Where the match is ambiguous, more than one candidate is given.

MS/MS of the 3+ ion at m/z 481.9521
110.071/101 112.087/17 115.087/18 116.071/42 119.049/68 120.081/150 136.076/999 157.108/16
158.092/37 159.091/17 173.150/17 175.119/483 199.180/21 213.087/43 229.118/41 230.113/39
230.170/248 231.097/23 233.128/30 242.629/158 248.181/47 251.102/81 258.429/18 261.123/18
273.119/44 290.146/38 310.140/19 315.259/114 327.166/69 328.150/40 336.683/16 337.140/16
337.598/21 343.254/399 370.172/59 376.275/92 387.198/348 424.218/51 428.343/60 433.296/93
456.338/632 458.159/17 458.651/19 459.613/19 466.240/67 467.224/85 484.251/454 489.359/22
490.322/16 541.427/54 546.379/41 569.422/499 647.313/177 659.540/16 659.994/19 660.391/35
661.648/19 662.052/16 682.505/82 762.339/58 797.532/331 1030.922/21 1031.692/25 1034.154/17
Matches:
1) (+229.16)-LLLLDYPPDR, 0.99
Molecular formula: C65[13C]4H111N14[15N]O18; Theoretical neutral mass: 1442.8336 Da; Cleavages seen: 9 of 9; Protein's organism: Mus musculus; Observed mass: 1442.834 Da; Order not fixed by the main ion series: none
Marked peaks: 112.087 imm R-NH3, 136.076 imm Y, 157.108 y1-H2O, 158.092 y1-NH3, 175.119 y1, 213.087 internal PD, 229.118 internal LD, 230.170 whole tag, 233.128 internal YP-CO, 242.629 y4^2, 261.123 internal YP, 273.119 y2-NH3, 290.146 y2, 310.140 internal PPD, 315.259 a1, 343.254 b1, 370.172 y3-NH3, 387.198 y3, 428.343 a2, 456.338 b2, 466.240 y4-H2O, 467.224 y4-NH3, 484.251 y4, 541.427 a3, 569.422 b3, 647.313 y5, 682.505 b4, 762.339 y6, 797.532 b5

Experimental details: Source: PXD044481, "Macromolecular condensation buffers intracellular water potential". Origin (species): Mus musculus. Proteolytic enzyme: trypsin. The peptide ions were fragmented by HCD; the mass spectrometer was Q Exactive.